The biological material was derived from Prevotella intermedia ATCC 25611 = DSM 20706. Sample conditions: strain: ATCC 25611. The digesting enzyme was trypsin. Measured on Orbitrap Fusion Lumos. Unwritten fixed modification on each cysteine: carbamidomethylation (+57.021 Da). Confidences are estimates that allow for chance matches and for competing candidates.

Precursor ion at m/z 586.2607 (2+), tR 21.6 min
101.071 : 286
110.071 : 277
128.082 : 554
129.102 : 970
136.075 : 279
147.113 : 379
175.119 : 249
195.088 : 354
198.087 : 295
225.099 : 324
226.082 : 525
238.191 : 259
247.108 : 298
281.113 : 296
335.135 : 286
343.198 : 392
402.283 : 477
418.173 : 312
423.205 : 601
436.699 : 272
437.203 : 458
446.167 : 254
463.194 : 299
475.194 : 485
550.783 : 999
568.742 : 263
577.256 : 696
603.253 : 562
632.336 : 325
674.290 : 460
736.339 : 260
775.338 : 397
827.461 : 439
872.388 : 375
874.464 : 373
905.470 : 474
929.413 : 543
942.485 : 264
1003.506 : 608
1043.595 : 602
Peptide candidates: {"QNGPTAQGHFD": "firm"}
Modifications: none; Theoretical neutral mass: 1170.5054 Da; Backbone bonds with an ion: 8 of 10; Observed mass: 1170.507 Da; Order taken from the database: Q1-N2, F10-D11
Explained peaks: {"a1": 101.071, "imm(H)": 110.071, "b2-H2O": 225.099, "b2-NH3": 226.082, "y2": 281.113, "y3": 418.173, "y8++": 436.699, "b9-H2O++": 437.203, "y4": 475.194, "precursor-H2O++": 577.256, "y5": 603.253, "y6": 674.290, "b8-H2O": 736.339, "y7": 775.338, "y8": 872.388, "y9": 929.413}